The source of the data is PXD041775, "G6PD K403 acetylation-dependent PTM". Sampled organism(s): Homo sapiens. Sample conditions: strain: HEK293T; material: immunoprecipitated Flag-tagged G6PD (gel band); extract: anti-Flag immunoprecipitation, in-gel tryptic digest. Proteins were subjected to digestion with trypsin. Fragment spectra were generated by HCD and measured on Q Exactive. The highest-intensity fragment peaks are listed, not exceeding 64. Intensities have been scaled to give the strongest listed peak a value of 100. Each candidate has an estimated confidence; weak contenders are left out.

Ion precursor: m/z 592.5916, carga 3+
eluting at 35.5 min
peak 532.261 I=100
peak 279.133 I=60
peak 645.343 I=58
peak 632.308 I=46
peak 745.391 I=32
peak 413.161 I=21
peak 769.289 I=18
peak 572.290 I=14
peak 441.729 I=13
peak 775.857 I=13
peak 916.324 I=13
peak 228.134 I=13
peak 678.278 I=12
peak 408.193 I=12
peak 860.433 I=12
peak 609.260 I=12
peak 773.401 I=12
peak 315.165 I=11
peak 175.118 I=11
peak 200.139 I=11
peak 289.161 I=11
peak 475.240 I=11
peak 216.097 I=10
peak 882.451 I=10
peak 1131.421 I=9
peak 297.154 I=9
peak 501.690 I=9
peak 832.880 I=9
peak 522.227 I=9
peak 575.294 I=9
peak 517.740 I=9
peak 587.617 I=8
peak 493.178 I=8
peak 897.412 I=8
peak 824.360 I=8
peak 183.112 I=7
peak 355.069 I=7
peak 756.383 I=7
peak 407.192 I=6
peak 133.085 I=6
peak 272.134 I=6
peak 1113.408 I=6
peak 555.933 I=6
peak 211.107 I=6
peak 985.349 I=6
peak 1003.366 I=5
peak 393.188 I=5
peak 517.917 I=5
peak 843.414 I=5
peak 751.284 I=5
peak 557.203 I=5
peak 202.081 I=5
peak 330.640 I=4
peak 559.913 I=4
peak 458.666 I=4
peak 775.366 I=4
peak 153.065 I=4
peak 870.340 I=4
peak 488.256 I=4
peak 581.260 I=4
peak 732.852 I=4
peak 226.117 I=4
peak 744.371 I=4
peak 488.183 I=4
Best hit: [Formyl]-NIHESC[Carbamidomethyl]M[Oxidation]SQIGWNR (possible, 55%)
Measured neutral mass: 1774.753 Da
Ion assignments: 175.118 [y1+] | 216.097 [int. SQ] | 228.134 [a2+] | 272.134 [y2-NH3+] | 289.161 [y2+] | 393.188 [b3+] | 458.666 [b7++] | 475.240 [y3+] | 493.178 [b8-H2O++] | 522.227 [b4+] | 532.261 [y4+] | 557.203 [b9-H2O++] | 609.260 [b5+] | 645.343 [y5+] | 751.284 [b6-H2O+] | 756.383 [y6-NH3+] | 769.289 [b6+] | 773.401 [y6+] | 843.414 [y7-NH3+] | 860.433 [y7+] | 916.324 [b7+] | 985.349 [b8-H2O+] | 1113.408 [b9-H2O+] | 1131.421 [b9+]